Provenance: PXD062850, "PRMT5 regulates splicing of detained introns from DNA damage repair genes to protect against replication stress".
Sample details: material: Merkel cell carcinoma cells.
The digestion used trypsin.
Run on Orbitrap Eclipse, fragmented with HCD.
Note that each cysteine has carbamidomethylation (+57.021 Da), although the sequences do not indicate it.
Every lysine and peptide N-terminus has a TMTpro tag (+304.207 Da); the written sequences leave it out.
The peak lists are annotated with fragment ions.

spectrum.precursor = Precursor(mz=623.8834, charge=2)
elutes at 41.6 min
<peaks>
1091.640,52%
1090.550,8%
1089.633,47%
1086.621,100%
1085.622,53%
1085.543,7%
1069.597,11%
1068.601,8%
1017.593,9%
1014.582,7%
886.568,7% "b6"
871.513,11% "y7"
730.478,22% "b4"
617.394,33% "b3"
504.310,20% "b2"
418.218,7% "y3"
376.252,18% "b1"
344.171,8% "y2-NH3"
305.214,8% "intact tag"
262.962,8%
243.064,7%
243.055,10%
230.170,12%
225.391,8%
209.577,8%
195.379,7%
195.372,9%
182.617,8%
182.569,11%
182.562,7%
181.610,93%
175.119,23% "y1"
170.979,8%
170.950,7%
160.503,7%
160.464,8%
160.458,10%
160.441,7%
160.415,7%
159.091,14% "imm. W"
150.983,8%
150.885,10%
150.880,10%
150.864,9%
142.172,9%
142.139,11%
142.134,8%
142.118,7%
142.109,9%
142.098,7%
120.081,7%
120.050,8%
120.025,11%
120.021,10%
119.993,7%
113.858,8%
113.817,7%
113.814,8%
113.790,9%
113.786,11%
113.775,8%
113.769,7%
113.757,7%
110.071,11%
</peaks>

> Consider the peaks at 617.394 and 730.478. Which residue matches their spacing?
Taking the difference yields 113.084, in agreement with leucine or isoleucine (L/I), residue mass 113.084.

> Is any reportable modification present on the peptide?
No modification to report.

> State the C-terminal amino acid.
Arginine, symbol R.

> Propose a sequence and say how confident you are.
1. AQLIVGWR (confidence 98%)

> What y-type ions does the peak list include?
y1, y3 and y7.

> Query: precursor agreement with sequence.
Referenced to the computed m/z of 623.8832, the error is +0.3 ppm.

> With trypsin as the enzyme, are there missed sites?
None present.